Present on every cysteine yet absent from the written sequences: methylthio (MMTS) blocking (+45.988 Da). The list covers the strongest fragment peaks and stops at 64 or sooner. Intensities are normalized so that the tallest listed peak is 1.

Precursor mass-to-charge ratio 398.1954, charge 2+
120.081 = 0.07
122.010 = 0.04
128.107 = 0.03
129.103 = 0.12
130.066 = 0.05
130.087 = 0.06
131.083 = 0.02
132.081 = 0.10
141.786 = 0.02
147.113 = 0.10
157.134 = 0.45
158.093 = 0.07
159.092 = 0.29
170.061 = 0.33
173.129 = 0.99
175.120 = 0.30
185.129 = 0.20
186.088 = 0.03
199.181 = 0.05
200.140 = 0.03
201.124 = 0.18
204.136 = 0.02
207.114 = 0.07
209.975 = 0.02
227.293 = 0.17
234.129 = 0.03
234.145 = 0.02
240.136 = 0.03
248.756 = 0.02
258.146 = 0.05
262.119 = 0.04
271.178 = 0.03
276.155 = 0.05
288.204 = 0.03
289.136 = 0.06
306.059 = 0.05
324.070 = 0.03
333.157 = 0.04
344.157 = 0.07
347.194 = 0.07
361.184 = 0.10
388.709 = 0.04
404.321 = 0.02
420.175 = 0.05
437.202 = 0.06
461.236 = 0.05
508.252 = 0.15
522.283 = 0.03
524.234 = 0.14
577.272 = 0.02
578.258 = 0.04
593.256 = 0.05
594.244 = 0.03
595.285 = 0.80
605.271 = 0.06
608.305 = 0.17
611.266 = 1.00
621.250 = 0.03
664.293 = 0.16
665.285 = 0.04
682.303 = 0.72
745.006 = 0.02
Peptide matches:
1. LASSCLR: 0.99
Chemical formula: C31H58N10O10S2
Precursor mass error: -2.1 ppm
Intensity explained: 41%
Bond coverage: 6 of 6
Order not fixed by the main ion series: none
Fragment annotation:
120.081 = 0.07 "none"
122.010 = 0.04 "none"
128.107 = 0.03 "none"
129.103 = 0.12 "none"
130.066 = 0.05 "none"
130.087 = 0.06 "none"
131.083 = 0.02 "none"
132.081 = 0.10 "none"
141.786 = 0.02 "none"
147.113 = 0.10 "none"
157.134 = 0.45 "a2"
158.093 = 0.07 "y1-NH3"
159.092 = 0.29 "none"
170.061 = 0.33 "none"
173.129 = 0.99 "none"
175.120 = 0.30 "y1"
185.129 = 0.20 "b2"
186.088 = 0.03 "none"
199.181 = 0.05 "none"
200.140 = 0.03 "none"
201.124 = 0.18 "none"
204.136 = 0.02 "none"
207.114 = 0.07 "none"
209.975 = 0.02 "none"
227.293 = 0.17 "none"
234.129 = 0.03 "none"
234.145 = 0.02 "none"
240.136 = 0.03 "none"
248.756 = 0.02 "none"
258.146 = 0.05 "none"
262.119 = 0.04 "none"
271.178 = 0.03 "y2-NH3"
276.155 = 0.05 "none"
288.204 = 0.03 "y2"
289.136 = 0.06 "none"
306.059 = 0.05 "internal SSC-H2O"
324.070 = 0.03 "internal SSC"
333.157 = 0.04 "none"
344.157 = 0.07 "none"
347.194 = 0.07 "none"
361.184 = 0.10 "none"
388.709 = 0.04 "none"
404.321 = 0.02 "none"
420.175 = 0.05 "y3-NH3"
437.202 = 0.06 "y3"
461.236 = 0.05 "none"
508.252 = 0.15 "none"
522.283 = 0.03 "none"
524.234 = 0.14 "y4"
577.272 = 0.02 "none"
578.258 = 0.04 "none"
593.256 = 0.05 "y5-H2O"
594.244 = 0.03 "y5-NH3"
595.285 = 0.80 "none"
605.271 = 0.06 "none"
608.305 = 0.17 "none"
611.266 = 1.00 "y5"
621.250 = 0.03 "none"
664.293 = 0.16 "y6-H2O"
665.285 = 0.04 "none"
682.303 = 0.72 "y6"
745.006 = 0.02 "none"

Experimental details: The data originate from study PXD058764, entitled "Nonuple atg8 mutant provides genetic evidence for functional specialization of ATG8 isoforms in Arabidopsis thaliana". Sampled organism(s): Arabidopsis thaliana. Sample details: strain: Col-0; material: seedlings, 7-day-old; extract: streptavidin pull-down of biotinylated proteins, on-bead trypsin digest. The sample was digested using trypsin. Instrument: Orbitrap Exploris 480; fragmentation: HCD.